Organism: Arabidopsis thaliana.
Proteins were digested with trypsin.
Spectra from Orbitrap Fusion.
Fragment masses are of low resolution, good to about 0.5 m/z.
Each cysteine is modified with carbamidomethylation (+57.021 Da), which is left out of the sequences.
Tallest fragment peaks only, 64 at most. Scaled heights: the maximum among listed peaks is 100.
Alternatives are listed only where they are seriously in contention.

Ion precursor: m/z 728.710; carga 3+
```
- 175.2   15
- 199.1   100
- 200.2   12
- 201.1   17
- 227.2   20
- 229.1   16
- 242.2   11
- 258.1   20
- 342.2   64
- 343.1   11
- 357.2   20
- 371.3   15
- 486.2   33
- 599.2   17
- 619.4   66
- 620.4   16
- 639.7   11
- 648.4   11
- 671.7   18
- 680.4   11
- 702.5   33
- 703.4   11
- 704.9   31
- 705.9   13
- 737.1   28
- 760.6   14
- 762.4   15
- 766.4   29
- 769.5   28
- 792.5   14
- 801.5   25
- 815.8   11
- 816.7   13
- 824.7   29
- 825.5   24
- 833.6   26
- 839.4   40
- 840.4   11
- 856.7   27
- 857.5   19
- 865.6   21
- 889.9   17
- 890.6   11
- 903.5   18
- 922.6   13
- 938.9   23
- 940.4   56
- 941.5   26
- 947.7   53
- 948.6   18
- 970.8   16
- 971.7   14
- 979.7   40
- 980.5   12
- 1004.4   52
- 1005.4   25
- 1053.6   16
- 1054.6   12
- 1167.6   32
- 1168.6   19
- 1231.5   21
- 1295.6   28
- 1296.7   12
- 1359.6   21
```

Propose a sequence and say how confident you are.
LIDLQEIQNITHM[Oxidation]PFAER
Assignment confidence: 0.99
Not ruled out: nothing close

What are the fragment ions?
175.2 is y1, 199.1 is a2, 227.2 is b2, 342.2 is b3, 357.2 is y3-H2O, 619.4 is y5, 620.4 is y5 13C, 680.4 is y11 2+, 737.1 is y12 2+, 766.4 is y6, 792.5 is y13-H2O 2+, 801.5 is y13 2+, 865.6 is y14 2+, 903.5 is y7, 979.7 is y16 2+, 1004.4 is y8, 1231.5 is y10, 1359.6 is y11

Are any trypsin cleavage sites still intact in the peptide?
There are none.

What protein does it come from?
Acetolactate synthase small subunit 2, chloroplastic (AHASS2, Q9FFF4), residues 372 to 389; number of other genes with the same peptide: 2.

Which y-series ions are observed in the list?
y1, y5, y6, y7, y8, y10, y11, y12, y13, y14 and y16.